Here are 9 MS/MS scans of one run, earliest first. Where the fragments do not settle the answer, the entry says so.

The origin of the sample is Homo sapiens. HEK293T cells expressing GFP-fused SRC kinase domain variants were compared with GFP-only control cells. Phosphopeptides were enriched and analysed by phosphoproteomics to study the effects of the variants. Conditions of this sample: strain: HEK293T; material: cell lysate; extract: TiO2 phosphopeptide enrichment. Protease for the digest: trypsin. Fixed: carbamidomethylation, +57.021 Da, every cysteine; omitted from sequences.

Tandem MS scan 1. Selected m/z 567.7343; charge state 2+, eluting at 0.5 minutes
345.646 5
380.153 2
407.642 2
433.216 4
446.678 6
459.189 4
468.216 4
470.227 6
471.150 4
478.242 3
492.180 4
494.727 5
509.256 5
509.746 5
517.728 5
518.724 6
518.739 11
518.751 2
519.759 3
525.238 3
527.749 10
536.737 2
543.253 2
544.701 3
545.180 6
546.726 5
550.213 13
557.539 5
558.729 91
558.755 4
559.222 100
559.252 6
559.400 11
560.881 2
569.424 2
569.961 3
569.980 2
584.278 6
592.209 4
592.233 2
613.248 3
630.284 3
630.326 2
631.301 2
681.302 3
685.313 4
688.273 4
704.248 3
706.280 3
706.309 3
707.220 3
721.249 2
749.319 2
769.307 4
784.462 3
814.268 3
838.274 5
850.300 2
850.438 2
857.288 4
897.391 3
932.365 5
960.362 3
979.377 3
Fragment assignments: 518.74 parent-H3PO4++, 525.24 b4-H2O, 543.25 b4, 558.73 parent-H2O++, 559.22 parent-NH3++, 592.21 y4, 613.25 b5-NH3, 630.28 b5, 721.25 y5, 850.30 y6, 960.36 b7
Top candidate: QREESY(ph)SR
ID confidence: 95%
Other possibilities: QREESYS(ph)R - 5%

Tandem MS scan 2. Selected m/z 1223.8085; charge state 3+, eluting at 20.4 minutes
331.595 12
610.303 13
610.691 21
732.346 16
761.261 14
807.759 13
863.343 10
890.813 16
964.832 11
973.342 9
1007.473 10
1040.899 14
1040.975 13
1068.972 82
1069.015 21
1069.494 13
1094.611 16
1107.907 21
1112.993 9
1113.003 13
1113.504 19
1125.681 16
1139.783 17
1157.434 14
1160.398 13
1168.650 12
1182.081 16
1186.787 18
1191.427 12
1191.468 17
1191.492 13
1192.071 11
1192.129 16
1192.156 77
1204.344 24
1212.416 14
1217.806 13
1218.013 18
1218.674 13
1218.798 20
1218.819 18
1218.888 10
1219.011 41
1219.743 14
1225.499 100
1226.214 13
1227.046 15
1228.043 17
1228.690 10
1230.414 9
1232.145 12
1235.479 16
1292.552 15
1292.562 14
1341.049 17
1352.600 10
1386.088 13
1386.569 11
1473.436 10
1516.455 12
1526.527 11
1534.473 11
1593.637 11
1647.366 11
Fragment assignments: 610.30 y12++, 732.35 y14++, 1068.97 y20++, 1217.81 parent-H2O+++, 1516.46 b13-NH3
Top candidate: NSCQDSEADEETS(ph)PGFDEQEDGSSSQTANKPSR
ID confidence: 25%
Other possibilities: NSCQDS(ph)EADEETSPGFDEQEDGSSSQTANKPSR - 15%; NS(ph)CQDSEADEETSPGFDEQEDGSSSQTANKPSR - 10%

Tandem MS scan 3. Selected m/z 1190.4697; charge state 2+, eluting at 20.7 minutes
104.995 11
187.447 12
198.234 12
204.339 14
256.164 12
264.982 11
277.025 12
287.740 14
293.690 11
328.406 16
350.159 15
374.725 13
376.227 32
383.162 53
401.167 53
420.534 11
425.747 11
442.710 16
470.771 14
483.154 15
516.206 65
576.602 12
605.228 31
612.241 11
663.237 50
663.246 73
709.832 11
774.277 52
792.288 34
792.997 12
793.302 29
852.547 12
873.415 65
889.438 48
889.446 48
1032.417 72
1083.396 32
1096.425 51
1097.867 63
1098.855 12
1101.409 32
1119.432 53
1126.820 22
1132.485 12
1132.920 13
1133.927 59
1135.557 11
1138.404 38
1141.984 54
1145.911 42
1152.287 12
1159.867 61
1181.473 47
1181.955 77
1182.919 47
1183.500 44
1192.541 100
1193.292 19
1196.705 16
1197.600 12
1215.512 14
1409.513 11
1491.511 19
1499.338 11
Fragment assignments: 401.17 b4-H2O, 663.25 b6, 774.28 b7-H2O, 792.29 b7, 889.44 y9, 1096.43 y19++, 1101.41 b10-H2O, 1119.43 b10, 1181.47 parent-H2O++, 1181.96 parent-NH3++, 1491.51 b12
Top candidate: TSTEDEEPTEEY(ph)ENVGNAASK
ID confidence: 90%

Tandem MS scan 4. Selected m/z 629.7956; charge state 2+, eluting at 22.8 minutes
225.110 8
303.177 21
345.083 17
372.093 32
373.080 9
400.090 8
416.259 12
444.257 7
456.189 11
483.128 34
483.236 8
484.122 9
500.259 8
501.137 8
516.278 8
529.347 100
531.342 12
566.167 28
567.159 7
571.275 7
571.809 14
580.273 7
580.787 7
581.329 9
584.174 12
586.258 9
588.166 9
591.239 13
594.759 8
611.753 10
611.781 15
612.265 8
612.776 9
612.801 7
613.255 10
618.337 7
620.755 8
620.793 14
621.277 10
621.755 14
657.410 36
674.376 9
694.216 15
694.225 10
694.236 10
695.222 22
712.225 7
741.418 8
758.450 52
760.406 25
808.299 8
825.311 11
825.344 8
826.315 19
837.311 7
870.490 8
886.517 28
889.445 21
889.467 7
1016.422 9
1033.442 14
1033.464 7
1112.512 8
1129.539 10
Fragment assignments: 303.18 y2, 345.08 a2, 372.09 internal Y(ph)Q, 373.08 b2, 416.26 y3, 483.13 b3-H2O, 501.14 b3, 529.35 y4, 584.17 b4-H2O, 620.79 parent-H2O++, 621.28 parent-NH3++, 657.41 y5, 712.23 b5-H2O, 741.42 y6-NH3, 758.45 y6, 825.31 b6-H2O, 886.52 y7, 1112.51 y8-NH3, 1129.54 y8
Top candidate: EY(ph)QTQLIQR
ID confidence: 99%

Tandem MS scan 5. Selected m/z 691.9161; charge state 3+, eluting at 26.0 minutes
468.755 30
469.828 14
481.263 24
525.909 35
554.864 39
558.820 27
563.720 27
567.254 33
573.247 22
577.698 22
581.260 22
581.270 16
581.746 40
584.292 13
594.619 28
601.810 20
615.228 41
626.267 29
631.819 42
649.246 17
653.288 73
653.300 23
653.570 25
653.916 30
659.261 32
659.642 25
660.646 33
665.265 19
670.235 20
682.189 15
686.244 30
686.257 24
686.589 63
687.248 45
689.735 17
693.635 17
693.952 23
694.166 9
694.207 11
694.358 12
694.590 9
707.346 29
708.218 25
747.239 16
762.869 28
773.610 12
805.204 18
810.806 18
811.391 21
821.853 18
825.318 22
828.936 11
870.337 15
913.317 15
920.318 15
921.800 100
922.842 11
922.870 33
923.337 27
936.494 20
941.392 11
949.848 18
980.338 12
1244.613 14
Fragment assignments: 581.27 y5, 626.27 y9++, 659.26 parent-H3PO4+++, 686.24 parent-NH3+++, 689.74 b9++, 747.24 b10++, 805.20 b6-H2O, 921.80 b13++
Top candidate: DDSY(ph)FDRY(ph)RDSFDGR
ID confidence: 85%

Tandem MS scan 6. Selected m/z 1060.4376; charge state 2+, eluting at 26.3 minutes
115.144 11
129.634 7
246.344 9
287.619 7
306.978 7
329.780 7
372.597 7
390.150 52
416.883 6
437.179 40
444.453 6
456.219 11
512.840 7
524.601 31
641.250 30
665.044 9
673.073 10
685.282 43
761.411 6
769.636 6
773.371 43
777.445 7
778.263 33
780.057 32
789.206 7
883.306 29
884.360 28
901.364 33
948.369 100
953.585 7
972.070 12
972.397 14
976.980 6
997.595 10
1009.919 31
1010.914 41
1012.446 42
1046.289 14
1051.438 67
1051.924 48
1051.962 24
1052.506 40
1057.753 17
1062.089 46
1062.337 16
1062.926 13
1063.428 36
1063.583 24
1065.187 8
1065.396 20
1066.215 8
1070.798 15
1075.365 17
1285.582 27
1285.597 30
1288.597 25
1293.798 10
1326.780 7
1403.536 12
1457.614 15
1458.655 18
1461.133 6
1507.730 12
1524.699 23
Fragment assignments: 390.15 y2, 437.18 b4-H2O, 685.28 b6, 778.26 y6, 901.36 b8, 948.37 y8, 972.40 b9, 1009.92 y18++, 1051.44 parent-H2O++, 1051.92 parent-NH3++, 1285.60 b12, 1457.61 b14
Top candidate: THTDTESEASILGDSGEY(ph)K
ID confidence: 99%

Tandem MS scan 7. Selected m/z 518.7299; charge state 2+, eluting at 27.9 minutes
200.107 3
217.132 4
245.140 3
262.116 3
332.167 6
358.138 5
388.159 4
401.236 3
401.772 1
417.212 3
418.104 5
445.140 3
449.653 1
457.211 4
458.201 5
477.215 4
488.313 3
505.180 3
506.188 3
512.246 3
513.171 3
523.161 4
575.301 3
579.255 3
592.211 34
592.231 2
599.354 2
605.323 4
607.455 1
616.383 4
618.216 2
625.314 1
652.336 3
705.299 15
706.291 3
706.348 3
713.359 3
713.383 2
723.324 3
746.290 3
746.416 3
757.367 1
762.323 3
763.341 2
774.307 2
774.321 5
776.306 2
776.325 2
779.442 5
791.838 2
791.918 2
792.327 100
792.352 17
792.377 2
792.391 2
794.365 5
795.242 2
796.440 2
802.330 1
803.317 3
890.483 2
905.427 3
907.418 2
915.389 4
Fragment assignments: 332.17 b3, 388.16 y6-NH3++, 418.10 internal SY(ph)S, 505.18 y3, 592.21 y4, 705.30 y5, 774.32 y6-H2O, 792.33 y6, 905.43 y7
Top candidate: MISLSY(ph)SR
ID confidence: 99%

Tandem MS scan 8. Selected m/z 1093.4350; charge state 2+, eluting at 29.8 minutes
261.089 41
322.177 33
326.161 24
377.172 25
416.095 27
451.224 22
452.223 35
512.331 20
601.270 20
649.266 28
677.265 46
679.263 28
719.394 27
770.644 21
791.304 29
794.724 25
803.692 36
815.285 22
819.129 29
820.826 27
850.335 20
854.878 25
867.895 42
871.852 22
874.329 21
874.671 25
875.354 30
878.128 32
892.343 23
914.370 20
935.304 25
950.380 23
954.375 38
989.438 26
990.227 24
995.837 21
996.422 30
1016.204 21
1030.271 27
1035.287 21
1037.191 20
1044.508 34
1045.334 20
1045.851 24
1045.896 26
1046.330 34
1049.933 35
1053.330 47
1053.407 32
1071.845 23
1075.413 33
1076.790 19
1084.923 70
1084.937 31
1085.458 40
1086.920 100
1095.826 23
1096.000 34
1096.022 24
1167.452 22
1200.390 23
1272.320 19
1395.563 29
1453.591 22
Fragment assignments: 261.09 b2, 451.22 y3, 649.27 a6, 677.27 b6, 791.30 b8, 820.83 y13++, 874.33 b9-H2O, 892.34 b9, 950.38 y6, 954.38 y16-H2O++, 1084.92 parent-NH3++, 1395.56 y10
Top candidate: EMVEGMGGTQSEQY(ph)QEFR
ID confidence: 85%

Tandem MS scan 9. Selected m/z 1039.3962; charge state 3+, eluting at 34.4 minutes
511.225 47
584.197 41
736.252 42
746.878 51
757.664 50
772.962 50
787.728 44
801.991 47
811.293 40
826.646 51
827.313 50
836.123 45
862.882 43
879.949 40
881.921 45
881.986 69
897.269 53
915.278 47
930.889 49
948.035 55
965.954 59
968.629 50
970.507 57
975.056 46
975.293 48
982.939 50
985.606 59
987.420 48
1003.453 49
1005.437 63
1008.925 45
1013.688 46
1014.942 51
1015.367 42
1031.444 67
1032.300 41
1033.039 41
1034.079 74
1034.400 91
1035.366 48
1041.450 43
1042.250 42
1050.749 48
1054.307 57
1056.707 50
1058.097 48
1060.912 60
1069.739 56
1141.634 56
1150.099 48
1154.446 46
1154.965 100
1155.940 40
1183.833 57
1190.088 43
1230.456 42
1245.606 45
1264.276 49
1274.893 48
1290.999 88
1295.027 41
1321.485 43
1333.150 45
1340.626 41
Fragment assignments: 1035.37 b10-H2O, 1060.91 y20++
Top candidate: EFMEDSAGEGATEFHDY(ph)EGGGIGEGEGMK
ID confidence: 60%